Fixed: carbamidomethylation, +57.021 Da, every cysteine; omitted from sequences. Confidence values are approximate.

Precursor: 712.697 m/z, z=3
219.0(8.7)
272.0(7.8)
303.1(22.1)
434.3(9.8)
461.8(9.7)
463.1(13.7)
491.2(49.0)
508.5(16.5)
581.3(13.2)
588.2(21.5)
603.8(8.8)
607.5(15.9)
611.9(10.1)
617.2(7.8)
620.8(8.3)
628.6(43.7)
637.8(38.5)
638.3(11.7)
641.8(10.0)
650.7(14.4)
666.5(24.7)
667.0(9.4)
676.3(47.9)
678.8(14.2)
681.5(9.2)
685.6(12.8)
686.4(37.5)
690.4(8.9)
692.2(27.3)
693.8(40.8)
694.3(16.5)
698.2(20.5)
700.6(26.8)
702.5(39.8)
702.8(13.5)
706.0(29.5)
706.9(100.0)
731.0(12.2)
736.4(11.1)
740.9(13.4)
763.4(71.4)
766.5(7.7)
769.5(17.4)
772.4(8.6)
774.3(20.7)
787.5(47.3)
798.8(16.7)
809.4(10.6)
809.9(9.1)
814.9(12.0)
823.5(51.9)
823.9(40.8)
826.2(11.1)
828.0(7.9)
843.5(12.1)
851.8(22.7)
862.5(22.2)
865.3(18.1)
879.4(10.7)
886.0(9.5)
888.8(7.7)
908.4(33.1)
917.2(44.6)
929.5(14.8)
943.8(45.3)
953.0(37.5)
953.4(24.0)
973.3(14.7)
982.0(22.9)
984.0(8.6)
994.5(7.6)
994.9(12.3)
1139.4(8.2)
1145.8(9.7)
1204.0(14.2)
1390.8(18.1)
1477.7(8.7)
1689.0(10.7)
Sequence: LSAVHPADMPAAIVSNAGMAGR
Confidence: 99%
Modified residues: none; Elemental formula: C90H150N28O28S2; Matched intensity: 40%; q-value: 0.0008; Protein match: Tetrapyrrole methylase (dnm_086630, A0A975GSZ6); Location: 243-264; Organism: Desulfonema magnum; Neutral mass: 2135.069 Da
Ions assigned: y3 (303.1); y4 (434.3); y5 (491.2); y7 (676.3); y8 (763.4); y9 (862.5); y16²⁺ (766.5); b3 (272.0); b9²⁺ (461.8); b12²⁺ (581.3); b13²⁺ (637.8); b17²⁺ (823.5); b18²⁺ (851.8); b19²⁺ (917.2); b20²⁺ (953.0); b19-H2O²⁺ (908.4); b20-H2O²⁺ (943.8); b15²⁺ or y15²⁺ (731.0); p-H2O³⁺ (706.9)

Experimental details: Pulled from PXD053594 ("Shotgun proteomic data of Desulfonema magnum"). In terms of species, the sample is from Desulfonema magnum str. Montpellier. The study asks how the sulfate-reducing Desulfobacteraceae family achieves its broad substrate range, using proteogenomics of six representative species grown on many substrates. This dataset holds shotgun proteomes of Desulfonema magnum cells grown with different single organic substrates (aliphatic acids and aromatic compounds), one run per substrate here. Recorded for this sample: material: cells; medium: benzoate; extract: whole-cell lysate, in-solution tryptic digest (shotgun). Digestion: trypsin. MS/MS acquired on Bruker Daltonics amaZon series. Fragment m/z values are accurate only to about 0.5.